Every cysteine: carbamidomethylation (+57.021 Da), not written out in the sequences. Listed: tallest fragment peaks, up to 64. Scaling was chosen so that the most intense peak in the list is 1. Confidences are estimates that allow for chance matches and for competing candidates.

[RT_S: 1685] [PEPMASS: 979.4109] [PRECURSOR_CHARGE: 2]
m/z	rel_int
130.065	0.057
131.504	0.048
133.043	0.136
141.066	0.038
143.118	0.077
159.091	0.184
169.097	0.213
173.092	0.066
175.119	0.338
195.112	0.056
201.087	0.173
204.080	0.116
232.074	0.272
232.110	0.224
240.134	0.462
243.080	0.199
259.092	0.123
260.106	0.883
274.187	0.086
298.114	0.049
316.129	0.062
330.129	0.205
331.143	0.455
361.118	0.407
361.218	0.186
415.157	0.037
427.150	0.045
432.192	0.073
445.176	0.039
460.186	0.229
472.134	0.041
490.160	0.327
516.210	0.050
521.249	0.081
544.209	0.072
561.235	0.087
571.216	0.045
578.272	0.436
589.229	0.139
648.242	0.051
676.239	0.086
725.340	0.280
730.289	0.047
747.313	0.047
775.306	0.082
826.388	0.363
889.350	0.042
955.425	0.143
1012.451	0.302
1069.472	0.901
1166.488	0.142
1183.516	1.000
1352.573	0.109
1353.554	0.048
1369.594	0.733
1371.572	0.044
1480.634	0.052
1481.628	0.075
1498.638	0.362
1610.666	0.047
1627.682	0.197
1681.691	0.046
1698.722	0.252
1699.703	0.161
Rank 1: VCAEEWNGGETFGCSVR
Assignment confidence: 0.99
Modified residues: only the fixed ones
Elemental formula: C81H120N24O29S2
Monoisotopic mass: 1956.8094 Da
Explained intensity: 85%
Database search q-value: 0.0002
Precursor neutral mass: 1956.807 Da
Explained peaks:
m/z 175.119: y1
m/z 274.187: y2
m/z 361.218: y3
m/z 521.249: y4
m/z 578.272: y5
m/z 725.340: y6
m/z 826.388: y7
m/z 955.425: y8
m/z 1012.451: y9
m/z 1069.472: y10
m/z 1183.516: y11
m/z 1369.594: y12
m/z 1498.638: y13
m/z 1627.682: y14
m/z 1698.722: y15
m/z 260.106: b2
m/z 331.143: b3
m/z 460.186: b4
m/z 589.229: b5
m/z 775.306: b6
m/z 889.350: b7
m/z 1166.488: y11-NH3
m/z 1352.573: y12-NH3
m/z 1480.634: y13-H2O
m/z 1610.666: y14-NH3
m/z 1681.691: y15-NH3
m/z 571.216: b5-H2O
m/z 232.110: a2
m/z 432.192: a4
m/z 561.235: a5
m/z 747.313: a6
m/z 173.092: int. AE-CO
m/z 201.087: int. AE
m/z 204.080: int. CA-CO
m/z 232.074: int. CA
m/z 259.092: int. EE
m/z 316.129: int. EW
m/z 330.129: int. AEE
m/z 361.118: int. CAE
m/z 490.160: int. CAEE
m/z 516.210: int. AEEW
m/z 133.043: imm C(cam)
m/z 159.091: imm W
m/z 1481.628: y13-H2O iso1

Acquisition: The sample was prepared from Gallus gallus. The study asks how gut bacteria of laying hens use myo-inositol, using anaerobic enrichment cultures from ileal and caecal digesta of three hens grown in minimal medium without myo-inositol, with unlabelled myo-inositol or with 13C-labelled myo-inositol. Cultures were sampled over a 36 h time course for metaproteomics with protein stable-isotope probing and 13C-NMR metabolomics. Experimental condition: material: enrichment culture cell pellet from caecal digesta; treatment: 13C-labelled myo-inositol, 1 mM; dose: 1 mM; time: 8 hour incubation; medium: anaerobic minimal medium, 39 °C. Digest: trypsin. Mass spectrometer Q Exactive HF, fragmentation HCD.